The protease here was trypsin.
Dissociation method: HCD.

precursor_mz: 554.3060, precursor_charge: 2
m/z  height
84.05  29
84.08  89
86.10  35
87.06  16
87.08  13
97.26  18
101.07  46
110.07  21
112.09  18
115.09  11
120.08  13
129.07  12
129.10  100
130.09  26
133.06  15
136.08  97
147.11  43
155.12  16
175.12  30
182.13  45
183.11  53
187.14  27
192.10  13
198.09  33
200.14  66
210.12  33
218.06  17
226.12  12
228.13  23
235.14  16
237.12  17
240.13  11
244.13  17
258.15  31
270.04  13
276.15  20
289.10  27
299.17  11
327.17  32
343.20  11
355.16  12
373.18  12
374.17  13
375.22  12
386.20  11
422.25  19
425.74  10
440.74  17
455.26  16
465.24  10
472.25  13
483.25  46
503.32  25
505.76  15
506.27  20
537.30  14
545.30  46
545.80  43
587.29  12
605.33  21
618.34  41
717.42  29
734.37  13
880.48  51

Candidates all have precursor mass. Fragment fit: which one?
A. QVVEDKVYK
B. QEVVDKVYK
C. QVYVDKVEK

Option: C; peptide: QVYVDKVEK. Matches among the b and y ions: 4 for A, 1 for B and 9 for C.

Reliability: 99%
Ion assignments: 129.10 y1-H2O, 136.08 immonium Y, 84.08 immonium K-NH3, 200.14 a2, 880.48 y7, 101.07 a1, 545.30 prec-H2O++, 147.11 y1, 545.80 prec-NH3++, 618.34 y5, 210.12 b2-H2O, 258.15 y2-H2O, 84.05 immonium E-H2O, 717.42 y6, 130.09 y1-NH3, 503.32 y4, 228.13 b2, 276.15 y2, 244.13 internal DK, 440.74 y7++, 472.25 b8-H2O++, 374.17 b3-NH3, 587.29 b5-H2O, 375.22 y3, 373.18 b3-H2O, 343.20 internal VDK